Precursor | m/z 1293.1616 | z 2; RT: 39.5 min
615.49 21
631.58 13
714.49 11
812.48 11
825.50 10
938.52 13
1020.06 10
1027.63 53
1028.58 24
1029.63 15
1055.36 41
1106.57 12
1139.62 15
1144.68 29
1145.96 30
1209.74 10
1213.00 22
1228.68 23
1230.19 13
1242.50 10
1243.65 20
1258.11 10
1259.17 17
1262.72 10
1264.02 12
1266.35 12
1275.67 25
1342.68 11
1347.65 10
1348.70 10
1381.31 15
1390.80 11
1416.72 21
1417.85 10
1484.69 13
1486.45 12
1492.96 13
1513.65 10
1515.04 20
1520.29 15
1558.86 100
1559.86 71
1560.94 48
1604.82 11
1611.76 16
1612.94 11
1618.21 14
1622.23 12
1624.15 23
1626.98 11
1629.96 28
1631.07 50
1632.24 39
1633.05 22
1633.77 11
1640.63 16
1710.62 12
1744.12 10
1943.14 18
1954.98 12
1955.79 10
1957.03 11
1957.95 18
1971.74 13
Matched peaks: y15 = 1558.86, y15 13C = 1559.86, b10 = 1027.63, y11 = 1144.68, y16 = 1629.96, b10 13C = 1028.58, y24^2 = 1228.68, y12 = 1243.65, y19 = 1943.14, b9-18 = 938.52, b11-18 = 1106.57, b7 = 714.49, b13 = 1342.68, y13 = 1390.80, b16 = 1626.98, y8 = 812.48, b8-18 = 825.50
Leading candidate: EGDEVIAEIAPAFVGQFGPLATPEK - 90%
Calculated mass: 2584.3061 Da
Explained intensity: 36%
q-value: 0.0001
Order not shown by the fragments: G2-I6, E8-I9, P11-A12, G15-Q16, G18-K25

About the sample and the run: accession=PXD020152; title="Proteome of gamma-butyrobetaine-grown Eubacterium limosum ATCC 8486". The sample material stems from Eubacterium limosum. The sample: strain: ATCC 8486; genome: CP019962.1; material: cells; treatment: gamma-butyrobetaine as growth substrate; dose: 50 mM; medium: defined anaerobic low salt medium. Proteolysis was carried out with trypsin. The peptides were measured on Orbitrap Fusion. Fragment m/z values are accurate only to about 0.5.